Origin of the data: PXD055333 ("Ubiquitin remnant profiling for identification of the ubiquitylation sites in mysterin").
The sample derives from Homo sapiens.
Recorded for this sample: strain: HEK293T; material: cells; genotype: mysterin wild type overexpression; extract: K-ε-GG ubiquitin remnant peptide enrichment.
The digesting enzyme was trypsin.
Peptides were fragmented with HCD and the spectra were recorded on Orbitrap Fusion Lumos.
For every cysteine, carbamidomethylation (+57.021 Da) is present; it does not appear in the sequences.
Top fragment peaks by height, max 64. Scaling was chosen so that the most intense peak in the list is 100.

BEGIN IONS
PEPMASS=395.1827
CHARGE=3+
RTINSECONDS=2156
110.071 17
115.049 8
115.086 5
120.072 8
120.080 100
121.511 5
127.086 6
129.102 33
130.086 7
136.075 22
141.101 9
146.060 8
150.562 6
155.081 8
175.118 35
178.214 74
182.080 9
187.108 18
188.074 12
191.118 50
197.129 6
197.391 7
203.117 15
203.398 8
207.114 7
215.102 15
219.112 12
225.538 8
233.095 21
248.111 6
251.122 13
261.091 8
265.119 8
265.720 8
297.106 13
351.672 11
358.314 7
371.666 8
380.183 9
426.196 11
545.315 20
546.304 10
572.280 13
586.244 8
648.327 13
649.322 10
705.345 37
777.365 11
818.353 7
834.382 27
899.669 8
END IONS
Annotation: 120.080 imm. F; 191.118 a2; 705.345 y4; 175.118 y1; 834.382 y5; 545.315 y3; 219.112 b2
Match: AFMECQK[+114.0429]R
Assignment confidence: 98%
Mods: a diglycine remnant of ubiquitin on K7 | Theoretical neutral mass: 1182.5274 Da | Precursor mass error: -1.0 ppm | Explained intensity: 35% | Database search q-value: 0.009 | Protein: General transcription factor 3C polypeptide 1 (GTF3C1, Q12789) | Neutral mass: 1182.526 Da | Stretches of unproven order: A1-F2, Q6-K7